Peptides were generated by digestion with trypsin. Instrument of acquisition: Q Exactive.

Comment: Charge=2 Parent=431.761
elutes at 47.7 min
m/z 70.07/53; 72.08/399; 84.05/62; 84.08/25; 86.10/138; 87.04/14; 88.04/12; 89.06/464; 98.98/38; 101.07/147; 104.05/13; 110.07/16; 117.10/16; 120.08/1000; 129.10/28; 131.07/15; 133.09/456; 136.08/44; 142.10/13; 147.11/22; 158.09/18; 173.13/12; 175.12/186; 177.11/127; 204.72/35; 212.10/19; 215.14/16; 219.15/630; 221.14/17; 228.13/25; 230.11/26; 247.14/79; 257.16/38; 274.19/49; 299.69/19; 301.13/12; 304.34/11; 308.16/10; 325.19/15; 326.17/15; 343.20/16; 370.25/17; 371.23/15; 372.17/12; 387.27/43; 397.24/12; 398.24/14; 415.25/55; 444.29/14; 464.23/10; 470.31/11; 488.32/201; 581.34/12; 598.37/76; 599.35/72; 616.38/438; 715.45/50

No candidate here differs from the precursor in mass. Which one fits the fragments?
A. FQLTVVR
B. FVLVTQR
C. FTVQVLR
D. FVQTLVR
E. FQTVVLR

Option: D; peptide: FVQTLVR. A count of matched b and y ions gives 3 for A, 4 for B, 3 for C, 7 for D and 3 for E.

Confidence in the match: 99%
Ion assignments:
m/z 120.08: immonium F
m/z 219.15: a2
m/z 616.38: y5
m/z 72.08: immonium V
m/z 488.32: y4
m/z 175.12: y1
m/z 101.07: immonium Q
m/z 86.10: immonium L/I
m/z 247.14: b2
m/z 598.37: y5-H2O
m/z 599.35: y5-NH3
m/z 84.05: immonium Q-NH3
m/z 715.45: y6
m/z 274.19: y2
m/z 387.27: y3
m/z 257.16: y2-NH3
m/z 230.11: int(QT)
m/z 228.13: int(VQ)
m/z 299.69: y5-H2O²⁺
m/z 212.10: int(QT-H2O)
m/z 158.09: y1-NH3
m/z 370.25: y3-NH3
m/z 343.20: int(QTL)
m/z 215.14: int(TL)
m/z 325.19: int(QTL-H2O)
m/z 470.31: y4-H2O